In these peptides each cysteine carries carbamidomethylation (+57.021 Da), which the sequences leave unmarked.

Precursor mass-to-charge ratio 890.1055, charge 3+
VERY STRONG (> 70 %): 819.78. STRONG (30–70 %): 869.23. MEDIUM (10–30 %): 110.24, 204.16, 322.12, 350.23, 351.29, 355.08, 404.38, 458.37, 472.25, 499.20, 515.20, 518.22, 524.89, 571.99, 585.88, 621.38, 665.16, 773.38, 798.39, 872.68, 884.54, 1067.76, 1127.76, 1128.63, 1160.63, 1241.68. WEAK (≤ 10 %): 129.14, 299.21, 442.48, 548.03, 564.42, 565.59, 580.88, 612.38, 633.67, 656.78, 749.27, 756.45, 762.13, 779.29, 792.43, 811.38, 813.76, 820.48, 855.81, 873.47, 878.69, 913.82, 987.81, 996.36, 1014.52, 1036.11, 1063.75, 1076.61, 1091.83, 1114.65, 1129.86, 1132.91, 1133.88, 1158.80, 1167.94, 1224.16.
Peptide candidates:
1) LVHGQCFATVGAVSNPDHM[Oxidation]NISLGK (prob. 0.98)
Calculated monoisotopic mass: 2667.2897 Da; Bonds covered: 11 of 24; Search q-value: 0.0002; Protein match: Large ribosomal subunit protein uL2 (rplB, A9W4Q4)
Fragment matches:
ion	m/z
y2+	204.16
y4+	404.38
y8++	458.37
y10+	1127.76
y10++	564.42
y12++	665.16
y17++	878.69
y19++	987.81
b3+	350.23
b9+	1014.52
b11++	585.88
b20++	1076.61
y1-H2O+	129.14
y3-H2O+	299.21
b23-H2O++	1224.16
b12++ or y11++	621.38
y23+++ or b16++	819.78
y20++ or b20-H2O++	1067.76
y11+ or b12+	1241.68
precursor-H2O+++	884.54
imm. H	110.24

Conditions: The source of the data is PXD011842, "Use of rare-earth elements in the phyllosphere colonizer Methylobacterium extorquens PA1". The material is from Methylorubrum extorquens PA1. The sample: strain: PA1; material: bacterial cells. Cleaved with trypsin. MS/MS on Orbitrap Fusion, fragmentation by HCD. Low-resolution MS/MS; allow 0.5 m/z on fragment masses.